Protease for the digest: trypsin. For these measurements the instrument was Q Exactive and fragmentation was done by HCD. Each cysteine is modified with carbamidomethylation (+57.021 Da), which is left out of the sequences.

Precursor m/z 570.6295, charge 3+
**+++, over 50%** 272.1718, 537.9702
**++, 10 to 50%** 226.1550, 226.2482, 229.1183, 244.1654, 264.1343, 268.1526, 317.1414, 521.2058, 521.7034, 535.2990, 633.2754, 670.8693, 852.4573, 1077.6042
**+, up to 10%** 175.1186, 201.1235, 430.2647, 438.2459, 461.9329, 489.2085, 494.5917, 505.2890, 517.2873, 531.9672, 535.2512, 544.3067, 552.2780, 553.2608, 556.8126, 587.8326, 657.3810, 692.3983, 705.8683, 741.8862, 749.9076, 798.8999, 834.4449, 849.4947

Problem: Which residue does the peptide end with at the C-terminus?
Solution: It is arginine (R).

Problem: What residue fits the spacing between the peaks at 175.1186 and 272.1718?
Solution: The gap amounts to 97.0532; the matching residue is proline (P) at residue mass 97.0528.

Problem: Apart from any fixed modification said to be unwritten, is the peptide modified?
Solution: Yes - phosphorylation on S13.

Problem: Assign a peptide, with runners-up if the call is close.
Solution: LDAPRPTTPKPPS[Phospho]PR, 0.99

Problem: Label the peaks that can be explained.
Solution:
| m/z | ion |
|---|---|
| 175.1186 | y1 |
| 201.1235 | a2 |
| 226.1550 | internal-PK |
| 229.1183 | b2 |
| 268.1526 | b5-H2O^2+ |
| 272.1718 | y2 |
| 317.1414 | y5^2+ |
| 438.2459 | y4-H3PO4 |
| 494.5917 | y13^3+ |
| 535.2990 | b5-H2O |
| 537.9702 | p-H3PO4^3+ |
| 587.8326 | b11^2+ |
| 633.2754 | y5 |
| 670.8693 | b13-H3PO4^2+ |
| 692.3983 | y13-H3PO4^2+ |
| 705.8683 | y12^2+ |
| 749.9076 | y14-H3PO4^2+ |
| 798.8999 | y14^2+ |
| 834.4449 | b8-H2O |
| 852.4573 | b8 |
| 1077.6042 | b10 |